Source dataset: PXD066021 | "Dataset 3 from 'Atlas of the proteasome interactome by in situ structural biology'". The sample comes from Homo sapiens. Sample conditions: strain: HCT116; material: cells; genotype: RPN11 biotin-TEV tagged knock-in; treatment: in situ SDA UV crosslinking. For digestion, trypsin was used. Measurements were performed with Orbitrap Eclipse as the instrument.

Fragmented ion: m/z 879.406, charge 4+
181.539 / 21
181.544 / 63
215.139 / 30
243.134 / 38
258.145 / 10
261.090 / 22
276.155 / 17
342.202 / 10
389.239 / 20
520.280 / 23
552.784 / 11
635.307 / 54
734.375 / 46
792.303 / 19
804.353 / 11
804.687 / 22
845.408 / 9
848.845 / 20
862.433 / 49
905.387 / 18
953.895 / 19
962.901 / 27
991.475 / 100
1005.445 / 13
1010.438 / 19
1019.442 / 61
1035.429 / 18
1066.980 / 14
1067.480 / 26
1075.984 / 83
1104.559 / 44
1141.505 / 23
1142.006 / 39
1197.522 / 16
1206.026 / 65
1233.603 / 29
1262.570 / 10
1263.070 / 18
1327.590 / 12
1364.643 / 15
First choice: EIVPYNMAHNAEHEACDLLMEIEQVDMLEK [99%]
Modifications: none
Formula: C150H236N38O51S4
Theoretical neutral mass: 3513.5924 Da
Cleavages seen: 15 of 29
Precursor neutral mass: 3513.595 Da
Stretches of unproven order: E1-I2, P4-C16, E29-K30
Interpreted peaks:
mz,ion
276.155,y2
389.239,y3
520.280,y4
635.307,y5
734.375,y6
862.433,y7
991.475,y8
1104.559,y9
552.784,y9 2+
1233.603,y10
1364.643,y11
243.134,b2
342.202,b3
905.387,b16 2+
962.901,b17 2+
1019.442,b18 2+
1075.984,b19 2+
1141.505,b20 2+
1206.026,b21 2+
804.353,b21 3+
1262.570,b22 2+
258.145,y2-H2O
845.408,y7-NH3
953.895,b17-H2O 2+
1010.438,b18-H2O 2+
1066.980,b19-H2O 2+
1067.480,b19-NH3 2+
1197.522,b21-NH3 2+
215.139,a2
261.090,int(ME)
804.687,b21 3+ iso1
1142.006,b20 2+ iso1
1263.070,b22 2+ iso1